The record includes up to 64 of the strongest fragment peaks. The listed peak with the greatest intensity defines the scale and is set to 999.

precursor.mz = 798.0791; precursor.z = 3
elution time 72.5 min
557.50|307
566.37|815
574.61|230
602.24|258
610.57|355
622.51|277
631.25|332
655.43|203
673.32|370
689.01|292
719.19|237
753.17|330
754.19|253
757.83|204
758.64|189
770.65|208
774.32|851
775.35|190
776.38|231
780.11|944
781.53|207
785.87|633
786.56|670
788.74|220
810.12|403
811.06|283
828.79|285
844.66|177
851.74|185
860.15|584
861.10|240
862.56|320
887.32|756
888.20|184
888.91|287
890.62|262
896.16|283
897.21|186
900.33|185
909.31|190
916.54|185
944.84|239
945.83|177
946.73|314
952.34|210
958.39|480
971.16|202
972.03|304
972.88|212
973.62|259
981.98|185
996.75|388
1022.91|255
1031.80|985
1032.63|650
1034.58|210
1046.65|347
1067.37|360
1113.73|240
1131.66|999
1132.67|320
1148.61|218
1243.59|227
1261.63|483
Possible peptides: {"ELSSSTTTNINLPFITATAEGPK": "90%"}
Modified residues: none
Molecular formula: C104H170N26O38
Monoisotopic mass: 2391.2169 Da
Bond coverage: 10 of 22
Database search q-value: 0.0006
Measured neutral mass: 2391.215 Da
Order not fixed by the main ion series: E1-S5, T6-N11, P13-F14, G21-K23
Identified fragments:
mz,ion
602.24,y(6)+
673.32,y(7)+
774.32,y(8)+
887.32,y(9)+
1131.66,y(11)+
566.37,y(11)++
944.84,y(18)++
1148.61,b(11)+
1261.63,b(12)+
631.25,b(12)++
753.17,b(14)++
810.12,b(15)++
896.16,b(17)++
946.73,b(18)++
981.98,b(19)++
1046.65,b(20)++
1034.58,y(10)+ or b(10)+
775.35,y(8)+ M+1
888.20,y(9)+ M+1
1132.67,y(11)+ M+1

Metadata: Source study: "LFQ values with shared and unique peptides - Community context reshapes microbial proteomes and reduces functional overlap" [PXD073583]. Sample details: medium: YCFA medium. Digestion enzyme: trypsin. MS2 fragmentation method: CID. Expect fragment mass errors of up to 0.5 m/z.